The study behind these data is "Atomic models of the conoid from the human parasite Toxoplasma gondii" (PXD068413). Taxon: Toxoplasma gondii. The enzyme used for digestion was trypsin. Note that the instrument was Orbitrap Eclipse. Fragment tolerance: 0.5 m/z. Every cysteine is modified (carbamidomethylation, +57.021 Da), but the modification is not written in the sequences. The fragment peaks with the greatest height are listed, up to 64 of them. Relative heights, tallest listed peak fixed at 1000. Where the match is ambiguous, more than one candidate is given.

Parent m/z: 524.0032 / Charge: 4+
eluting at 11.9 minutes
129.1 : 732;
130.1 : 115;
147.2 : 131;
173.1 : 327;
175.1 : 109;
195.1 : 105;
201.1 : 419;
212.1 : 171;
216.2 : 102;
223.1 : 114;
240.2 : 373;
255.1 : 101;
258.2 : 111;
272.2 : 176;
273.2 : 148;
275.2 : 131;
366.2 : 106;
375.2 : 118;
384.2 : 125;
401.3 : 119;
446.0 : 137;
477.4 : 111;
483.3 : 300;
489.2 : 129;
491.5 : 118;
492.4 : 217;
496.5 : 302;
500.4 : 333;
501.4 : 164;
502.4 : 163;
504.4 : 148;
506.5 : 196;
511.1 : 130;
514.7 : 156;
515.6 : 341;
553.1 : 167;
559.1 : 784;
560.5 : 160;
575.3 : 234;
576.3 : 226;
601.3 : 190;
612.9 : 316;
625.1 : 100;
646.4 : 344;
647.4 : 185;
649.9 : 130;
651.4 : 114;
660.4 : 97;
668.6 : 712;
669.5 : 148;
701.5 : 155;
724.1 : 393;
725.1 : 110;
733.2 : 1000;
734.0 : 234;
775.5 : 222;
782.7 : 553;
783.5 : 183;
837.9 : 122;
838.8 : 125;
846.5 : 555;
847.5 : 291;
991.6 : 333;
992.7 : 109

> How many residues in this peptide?
18 amino acid residues.

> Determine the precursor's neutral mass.
Take the m/z, subtract 1.00728, multiply what remains by 4, and you get 2091.984 Da.

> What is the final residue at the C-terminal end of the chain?
Residue: lysine (K).

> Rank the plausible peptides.
EQGSQVESEKPHQEPQQK
Probability correct: 0.99

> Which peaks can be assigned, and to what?
  733.2 y12²⁺ or b13²⁺
  129.1 y1-H2O
  668.6 y11²⁺ or b12²⁺
  846.5 y14²⁺
  782.7 y13²⁺
  240.2 b2-H2O
  991.6 y8
  500.4 y4
  612.9 y16³⁺
  496.5 y8²⁺
  560.5 y9²⁺
  147.2 y1
  275.2 y2
  489.2 y12³⁺ or b13³⁺
  384.2 b4-H2O
  258.2 b2
  992.7 y8 13C
  625.1 y10²⁺

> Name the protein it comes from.
Transmembrane protein (TGME49_313070, S8GC70), residues 213 to 230.

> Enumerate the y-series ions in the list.
y1, y2, y4, y8, y9, y10, y13, y14 and y16.